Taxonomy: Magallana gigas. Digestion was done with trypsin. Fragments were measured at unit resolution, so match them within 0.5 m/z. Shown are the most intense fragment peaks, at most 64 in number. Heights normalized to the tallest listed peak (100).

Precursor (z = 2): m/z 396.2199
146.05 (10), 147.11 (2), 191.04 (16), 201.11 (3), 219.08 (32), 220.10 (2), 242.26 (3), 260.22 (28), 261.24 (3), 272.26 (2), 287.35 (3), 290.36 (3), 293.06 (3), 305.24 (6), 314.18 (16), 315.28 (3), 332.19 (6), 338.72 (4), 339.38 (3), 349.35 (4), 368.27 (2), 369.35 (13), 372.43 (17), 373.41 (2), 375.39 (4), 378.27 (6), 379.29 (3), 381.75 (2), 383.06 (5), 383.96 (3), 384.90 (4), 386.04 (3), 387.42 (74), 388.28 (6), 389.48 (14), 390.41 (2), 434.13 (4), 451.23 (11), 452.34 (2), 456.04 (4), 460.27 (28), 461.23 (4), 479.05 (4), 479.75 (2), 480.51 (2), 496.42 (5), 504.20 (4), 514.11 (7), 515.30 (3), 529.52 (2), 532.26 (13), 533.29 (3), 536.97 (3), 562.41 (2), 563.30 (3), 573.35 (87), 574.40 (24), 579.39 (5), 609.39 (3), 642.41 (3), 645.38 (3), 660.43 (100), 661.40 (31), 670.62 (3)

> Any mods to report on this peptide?
No, there is none to report.

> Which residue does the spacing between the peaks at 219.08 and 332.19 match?
Difference 113.11, in line with leucine or isoleucine (L/I) (residue mass 113.08).

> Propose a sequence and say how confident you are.
1. MSLAEIK (prob. 0.99)

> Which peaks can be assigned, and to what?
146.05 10 unassigned
147.11 2 y1+
191.04 16 a2+
201.11 3 b2-H2O+
219.08 32 b2+
220.10 2 unassigned
242.26 3 unassigned
260.22 28 y2+
261.24 3 unassigned
272.26 2 unassigned
287.35 3 unassigned
290.36 3 unassigned
293.06 3 unassigned
305.24 6 unassigned
314.18 16 b3-H2O+
315.28 3 unassigned
332.19 6 b3+
338.72 4 unassigned
339.38 3 unassigned
349.35 4 unassigned
368.27 2 unassigned
369.35 13 unassigned
372.43 17 unassigned
373.41 2 unassigned
375.39 4 unassigned
378.27 6 unassigned
379.29 3 unassigned
381.75 2 unassigned
383.06 5 unassigned
383.96 3 unassigned
384.90 4 unassigned
386.04 3 unassigned
387.42 74 precursor-H2O++
388.28 6 unassigned
389.48 14 unassigned
390.41 2 unassigned
434.13 4 unassigned
451.23 11 unassigned
452.34 2 unassigned
456.04 4 unassigned
460.27 28 y4+
461.23 4 y4+ isotope
479.05 4 unassigned
479.75 2 unassigned
480.51 2 unassigned
496.42 5 unassigned
504.20 4 unassigned
514.11 7 unassigned
515.30 3 unassigned
529.52 2 unassigned
532.26 13 b5+
533.29 3 b5+ isotope
536.97 3 unassigned
562.41 2 unassigned
563.30 3 unassigned
573.35 87 y5+
574.40 24 y5+ isotope
579.39 5 unassigned
609.39 3 unassigned
642.41 3 y6-H2O+
645.38 3 b6+
660.43 100 y6+
661.40 31 y6+ isotope
670.62 3 unassigned

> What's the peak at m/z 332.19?
The ion b3+ gives the peak at m/z 332.19; it corresponds to the first 3 residues (MSL), charge 1+.

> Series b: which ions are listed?
b2, b3, b5 and b6.

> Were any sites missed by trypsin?
It has none.